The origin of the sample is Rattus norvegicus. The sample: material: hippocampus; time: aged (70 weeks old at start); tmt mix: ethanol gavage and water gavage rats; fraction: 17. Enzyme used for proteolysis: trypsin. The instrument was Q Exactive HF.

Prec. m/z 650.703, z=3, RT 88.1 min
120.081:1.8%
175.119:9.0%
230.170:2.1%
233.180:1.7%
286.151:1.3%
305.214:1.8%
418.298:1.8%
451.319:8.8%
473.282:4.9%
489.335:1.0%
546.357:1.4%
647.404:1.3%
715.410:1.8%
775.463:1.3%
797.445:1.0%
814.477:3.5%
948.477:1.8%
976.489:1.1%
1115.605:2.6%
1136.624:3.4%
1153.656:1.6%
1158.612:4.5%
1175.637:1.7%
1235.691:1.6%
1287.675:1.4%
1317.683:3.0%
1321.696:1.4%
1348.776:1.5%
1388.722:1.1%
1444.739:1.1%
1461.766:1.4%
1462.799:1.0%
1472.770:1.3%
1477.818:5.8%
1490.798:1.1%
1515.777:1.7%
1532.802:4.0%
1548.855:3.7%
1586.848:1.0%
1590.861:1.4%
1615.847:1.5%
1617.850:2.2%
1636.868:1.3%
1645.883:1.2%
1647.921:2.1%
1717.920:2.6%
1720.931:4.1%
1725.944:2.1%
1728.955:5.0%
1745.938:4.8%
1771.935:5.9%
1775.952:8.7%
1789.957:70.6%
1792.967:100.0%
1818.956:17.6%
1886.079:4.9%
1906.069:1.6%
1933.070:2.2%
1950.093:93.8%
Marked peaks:
175.119: y1 +R
473.282: y4 +AVQ
715.410: y6 +LE
814.477: y7 +V
1175.637: y10 +PLE[+21.9819]
1461.766: y13 +GTQ
1532.802: y14 +A
418.298: b1 +[+304.2071]-L
489.335: b2 +A
546.357: b3 +G
647.404: b4 +T
775.463: b5 +Q
1136.624: b8 +PLE[+21.9819]
1235.691: b9 +V
1348.776: b10 +L
1477.818: b11 +E
1548.855: b12 +A
1647.921: b13 +V
286.151: y2-NH3
797.445: y7-NH3
948.477: y8-NH3
1158.612: y10-NH3
1444.739: y13-NH3
1515.777: y14-NH3
1950.093: precursor
305.214: tag ion
Best hit: [+304.2071]-LAGTQPLEVLEAVQR, carrying a sodium ion in place of a proton (+21.982 Da) at an undetermined site
How sure: 90%
From protein: Ubiquitin-like modifier-activating enzyme 1 (Uba1, Q5U300); Protein positions: 679-693; Precursor neutral mass: 1949.087 Da